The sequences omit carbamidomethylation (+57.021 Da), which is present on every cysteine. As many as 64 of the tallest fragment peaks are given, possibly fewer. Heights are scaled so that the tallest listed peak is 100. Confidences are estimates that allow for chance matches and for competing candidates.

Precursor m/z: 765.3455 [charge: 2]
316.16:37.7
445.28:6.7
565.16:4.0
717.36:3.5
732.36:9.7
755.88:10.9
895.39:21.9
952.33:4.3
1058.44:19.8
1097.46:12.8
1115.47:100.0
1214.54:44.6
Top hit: SEVVGYM(diox)GDDNLAK, probability 0.40
Marked peaks: y4+ = 445.28 | y7+ = 732.36 | y8+ = 895.39 | y9+ = 1058.44 | y10-H2O+ = 1097.46 | y10+ = 1115.47 | y11+ = 1214.54

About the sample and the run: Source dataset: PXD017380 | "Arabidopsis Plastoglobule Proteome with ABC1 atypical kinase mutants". The sample was prepared from Arabidopsis thaliana. Experimental condition: strain: Col-0; time: 2.5 weeks growth; medium: soil, 16 hour photoperiod. The digesting enzyme was trypsin. These spectra were measured on Q Exactive.